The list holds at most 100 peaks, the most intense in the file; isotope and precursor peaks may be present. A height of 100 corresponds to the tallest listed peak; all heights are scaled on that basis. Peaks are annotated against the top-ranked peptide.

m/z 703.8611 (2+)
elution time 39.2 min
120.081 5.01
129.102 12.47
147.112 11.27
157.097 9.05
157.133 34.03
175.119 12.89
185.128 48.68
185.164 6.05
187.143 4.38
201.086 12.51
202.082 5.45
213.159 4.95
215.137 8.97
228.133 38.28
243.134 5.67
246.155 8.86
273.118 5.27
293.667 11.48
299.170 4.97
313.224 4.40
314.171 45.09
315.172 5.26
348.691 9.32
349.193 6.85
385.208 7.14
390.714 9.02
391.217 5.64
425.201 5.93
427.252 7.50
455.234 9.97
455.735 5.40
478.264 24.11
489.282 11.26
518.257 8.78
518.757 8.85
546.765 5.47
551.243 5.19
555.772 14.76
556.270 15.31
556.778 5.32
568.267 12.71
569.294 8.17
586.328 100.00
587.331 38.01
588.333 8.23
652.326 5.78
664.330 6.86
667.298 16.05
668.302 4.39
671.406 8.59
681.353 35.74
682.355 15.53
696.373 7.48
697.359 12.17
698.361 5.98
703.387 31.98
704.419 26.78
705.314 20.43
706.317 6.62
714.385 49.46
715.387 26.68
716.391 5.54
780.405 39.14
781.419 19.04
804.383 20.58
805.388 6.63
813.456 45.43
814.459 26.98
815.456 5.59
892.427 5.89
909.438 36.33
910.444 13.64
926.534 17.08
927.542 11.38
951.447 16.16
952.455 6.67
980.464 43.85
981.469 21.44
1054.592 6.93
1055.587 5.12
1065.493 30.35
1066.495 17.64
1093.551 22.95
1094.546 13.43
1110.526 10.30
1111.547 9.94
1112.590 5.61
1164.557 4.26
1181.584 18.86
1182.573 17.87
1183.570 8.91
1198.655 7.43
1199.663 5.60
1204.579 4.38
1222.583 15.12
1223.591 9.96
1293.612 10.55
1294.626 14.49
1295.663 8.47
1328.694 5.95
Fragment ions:
  129.102 y1-H2O
  147.112 y1
  157.133 a2
  185.128 b2
  314.171 b3
  315.172 b3 isotope
  385.208 int(AELA)
  425.201 y3
  427.252 b4
  667.298 y5
  668.302 y5 isotope
  909.438 y7
  910.444 y7 isotope
  980.464 y8
  981.469 y8 isotope
  1093.551 y9
  1094.546 y9 isotope
  1204.579 y10-H2O
  1222.583 y10
  1223.591 y10 isotope
  1293.612 y11
  1294.626 y11 isotope
Assignment: IAELAELNQYDK
Assignment confidence: secure, 99%
Modified residues: none; Elemental formula: C62H99N15O22; Error: -0.9 ppm; Explained intensity: 27%; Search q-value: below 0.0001; Source protein: DNA primase large subunit (pri-2, O02334); Protein's organism: Caenorhabditis elegans

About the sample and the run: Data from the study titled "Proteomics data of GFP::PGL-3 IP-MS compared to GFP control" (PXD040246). This one is from Caenorhabditis elegans. Conditions of this sample: material: embryos; treatment: heat stress (26 °C); extract: GFP-Trap immunoprecipitation. Enzyme used for proteolysis: trypsin. Instrument: Orbitrap Exploris 480, HCD.